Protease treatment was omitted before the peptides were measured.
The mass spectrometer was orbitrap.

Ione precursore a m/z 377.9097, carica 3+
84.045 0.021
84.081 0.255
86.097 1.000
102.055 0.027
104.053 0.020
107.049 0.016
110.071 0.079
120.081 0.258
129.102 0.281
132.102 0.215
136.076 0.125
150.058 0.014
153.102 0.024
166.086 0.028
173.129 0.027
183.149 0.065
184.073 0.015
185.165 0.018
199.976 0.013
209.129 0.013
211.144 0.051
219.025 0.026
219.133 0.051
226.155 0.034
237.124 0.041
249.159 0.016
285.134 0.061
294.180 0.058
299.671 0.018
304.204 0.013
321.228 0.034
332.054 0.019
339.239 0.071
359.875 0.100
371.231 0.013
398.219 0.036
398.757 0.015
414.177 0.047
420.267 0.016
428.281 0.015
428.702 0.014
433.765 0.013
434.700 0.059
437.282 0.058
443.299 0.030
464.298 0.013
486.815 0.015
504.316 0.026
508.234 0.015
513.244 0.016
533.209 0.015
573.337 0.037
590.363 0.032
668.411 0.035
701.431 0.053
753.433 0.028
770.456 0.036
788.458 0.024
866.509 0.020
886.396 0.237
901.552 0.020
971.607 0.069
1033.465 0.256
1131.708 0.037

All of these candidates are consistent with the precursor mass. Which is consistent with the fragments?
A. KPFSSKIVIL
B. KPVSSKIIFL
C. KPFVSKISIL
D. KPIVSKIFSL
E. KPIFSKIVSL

Candidate E. The number of matched b and y ions is 3 for A, 2 for B, 2 for C, 4 for D and 6 for E.

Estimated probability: 0.99
Peak labels: y1 (132.10); y2 (219.13); b2 (226.16); b3 (339.24); b5 (573.34); b6 (701.43); b2-NH3 (209.13); b3-H2O (321.23); b7-H2O++ (398.76); p (1131.71); int PI-CO (183.15); int PI (211.14); Imm-K-NH3 (84.08); Imm-L/I (86.10); Imm-F (120.08)